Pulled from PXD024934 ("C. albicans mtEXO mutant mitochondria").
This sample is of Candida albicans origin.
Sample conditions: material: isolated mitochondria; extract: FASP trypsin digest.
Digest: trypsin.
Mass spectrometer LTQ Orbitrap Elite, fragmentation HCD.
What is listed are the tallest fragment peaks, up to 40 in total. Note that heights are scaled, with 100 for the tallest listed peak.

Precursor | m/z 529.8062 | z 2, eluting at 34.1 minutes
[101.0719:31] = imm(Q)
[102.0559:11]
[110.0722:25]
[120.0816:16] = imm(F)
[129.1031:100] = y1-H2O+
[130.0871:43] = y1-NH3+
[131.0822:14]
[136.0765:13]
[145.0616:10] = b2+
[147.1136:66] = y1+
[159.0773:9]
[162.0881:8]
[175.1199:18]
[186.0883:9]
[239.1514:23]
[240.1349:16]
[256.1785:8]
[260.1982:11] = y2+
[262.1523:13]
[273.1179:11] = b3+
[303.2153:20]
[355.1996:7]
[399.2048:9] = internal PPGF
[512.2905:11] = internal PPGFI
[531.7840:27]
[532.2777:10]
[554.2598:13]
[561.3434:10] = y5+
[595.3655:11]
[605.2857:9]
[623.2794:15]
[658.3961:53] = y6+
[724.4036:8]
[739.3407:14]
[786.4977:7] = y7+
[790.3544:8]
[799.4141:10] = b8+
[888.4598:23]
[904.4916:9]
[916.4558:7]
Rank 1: SGQKPPGFIK [99%]
Formula: C49H79N13O13 | Monoisotopic mass: 1057.5920 Da | Precursor mass error: +5.5 ppm | Cleavages seen: 6 of 9 | Protein match: Mitochondrial thiamine pyrophosphate carrier 1 (SFC1, A0A1D8PNY6) | Location: 44-53 | Species: Candida albicans | Measured neutral mass: 1057.598 Da